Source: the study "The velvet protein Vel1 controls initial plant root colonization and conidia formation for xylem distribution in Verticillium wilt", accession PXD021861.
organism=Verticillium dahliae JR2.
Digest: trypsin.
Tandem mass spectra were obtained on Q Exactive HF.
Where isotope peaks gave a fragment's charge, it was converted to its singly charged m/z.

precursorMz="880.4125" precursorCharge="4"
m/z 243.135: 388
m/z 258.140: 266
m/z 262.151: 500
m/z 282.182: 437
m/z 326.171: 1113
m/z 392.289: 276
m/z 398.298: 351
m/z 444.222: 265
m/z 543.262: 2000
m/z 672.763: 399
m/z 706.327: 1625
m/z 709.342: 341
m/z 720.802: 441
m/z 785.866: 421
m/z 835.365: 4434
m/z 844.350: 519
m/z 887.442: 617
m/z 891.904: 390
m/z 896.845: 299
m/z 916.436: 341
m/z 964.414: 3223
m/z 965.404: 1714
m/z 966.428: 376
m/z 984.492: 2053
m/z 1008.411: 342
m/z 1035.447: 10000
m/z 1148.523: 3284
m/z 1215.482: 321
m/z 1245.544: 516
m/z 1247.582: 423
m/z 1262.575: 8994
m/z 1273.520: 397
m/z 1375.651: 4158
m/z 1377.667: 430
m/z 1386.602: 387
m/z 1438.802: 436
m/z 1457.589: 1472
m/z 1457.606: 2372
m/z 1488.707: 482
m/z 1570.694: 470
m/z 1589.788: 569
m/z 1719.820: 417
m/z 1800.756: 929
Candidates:
1) MVLEC[Carbamidomethyl]QQHPDYSQAIETLLNLAEEYGSHSR (0.90)
Modified residues: carbamidomethylation on C5
Monoisotopic mass: 3517.6242 Da
Intensity explained: 69%
Bond coverage: 11 of 29
Protein: Uncharacterized protein (BJF96_g1840, A0A2J8DXG3)
Location: 317-346
Precursor neutral mass: 3517.621 Da
Order not fixed by the main ion series: M1-A14, I15-E16, T17-L18, G26-H28, S29-R30
Fragment ions: [(262.151, "y2"), (543.262, "y5"), (706.327, "y6"), (835.365, "y7"), (964.414, "y8"), (1035.447, "y9"), (1148.523, "y10"), (1262.575, "y11"), (1375.651, "y12"), (1589.788, "y14"), (844.350, "b14(2+)"), (1488.707, "b25(2+)"), (1245.544, "y11-17"), (891.904, "b15-18(2+)"), (243.135, "int(LE)")]